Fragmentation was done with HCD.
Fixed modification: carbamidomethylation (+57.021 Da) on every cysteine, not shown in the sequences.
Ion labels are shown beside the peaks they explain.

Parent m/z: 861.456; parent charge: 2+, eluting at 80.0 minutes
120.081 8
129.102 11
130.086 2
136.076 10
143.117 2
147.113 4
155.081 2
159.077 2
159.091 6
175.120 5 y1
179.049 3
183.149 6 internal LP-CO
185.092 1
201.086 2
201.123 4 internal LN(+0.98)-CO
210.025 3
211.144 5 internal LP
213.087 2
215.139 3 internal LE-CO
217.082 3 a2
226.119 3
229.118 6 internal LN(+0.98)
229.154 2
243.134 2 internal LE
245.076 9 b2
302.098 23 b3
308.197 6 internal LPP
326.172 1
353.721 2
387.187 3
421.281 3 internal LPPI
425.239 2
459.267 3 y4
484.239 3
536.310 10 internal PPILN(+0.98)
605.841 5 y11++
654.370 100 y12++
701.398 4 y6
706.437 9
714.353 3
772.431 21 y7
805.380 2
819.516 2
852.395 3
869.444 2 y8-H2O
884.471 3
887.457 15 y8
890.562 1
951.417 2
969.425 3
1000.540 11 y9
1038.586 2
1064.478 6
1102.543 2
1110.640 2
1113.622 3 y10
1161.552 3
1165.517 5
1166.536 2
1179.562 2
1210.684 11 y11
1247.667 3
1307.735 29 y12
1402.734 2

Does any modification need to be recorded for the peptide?
Yes. Reportable: deamidation on N9.

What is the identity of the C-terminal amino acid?
Arginine (R).

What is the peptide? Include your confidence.
DEGLPPILN(+0.98)ALEVQGR
Confidence in the match: firm, 99%

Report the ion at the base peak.
The ion at m/z 654.370 is y12++, corresponding to the last 12 residues (PPILNALEVQGR), charge 2+.

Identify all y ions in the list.
y1, y4, y6, y7, y8, y9, y10, y11 and y12.

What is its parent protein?
ATP synthase F(1) complex subunit beta, mitochondrial (ATP5F1B, P06576), residues 76 to 91.

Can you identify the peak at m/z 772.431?
The signal at m/z 772.431 corresponds to y7, namely the last 7 residues (ALEVQGR), charge 1+.